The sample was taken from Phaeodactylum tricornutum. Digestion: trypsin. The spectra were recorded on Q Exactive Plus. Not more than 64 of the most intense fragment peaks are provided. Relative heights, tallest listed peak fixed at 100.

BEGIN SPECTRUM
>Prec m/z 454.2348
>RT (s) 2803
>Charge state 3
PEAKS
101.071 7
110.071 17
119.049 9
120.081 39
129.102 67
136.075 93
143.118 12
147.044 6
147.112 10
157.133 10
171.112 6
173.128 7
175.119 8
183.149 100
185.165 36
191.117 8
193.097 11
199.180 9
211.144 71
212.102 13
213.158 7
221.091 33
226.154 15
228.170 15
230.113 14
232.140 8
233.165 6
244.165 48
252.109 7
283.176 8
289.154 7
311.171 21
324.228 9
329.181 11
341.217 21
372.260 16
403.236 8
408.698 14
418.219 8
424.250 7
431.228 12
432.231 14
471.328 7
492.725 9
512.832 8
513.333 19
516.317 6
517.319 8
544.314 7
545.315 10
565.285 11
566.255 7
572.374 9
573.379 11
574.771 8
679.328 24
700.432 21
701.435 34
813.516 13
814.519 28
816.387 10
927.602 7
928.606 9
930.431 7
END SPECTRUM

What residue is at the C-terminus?
Arginine (R)

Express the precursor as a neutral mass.
The calculation (m/z − 1.00728) × 3 returns 1359.683 Da.

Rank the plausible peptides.
VLFANHNFWGR
Chance of being right: 0.99

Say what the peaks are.
110.071,immonium H
120.081,immonium F
175.119,y1
185.165,a2
213.158,b2
232.140,y2
408.698,y6(2+)
418.219,y3
492.725,y8-NH3(2+)
565.285,y4
566.255,y9-NH3(2+)
574.771,y9(2+)
679.328,y5
816.387,y6
930.431,y7
Apparently also in the isolation window: YGIPLLGATVKPK/3 at m/z 452.95, with y1 147.112, b2 221.091, y2 244.165, y3 372.260, b4 431.228, y4 471.328, b5 544.314, y5 572.374, y7 700.432, y8 813.516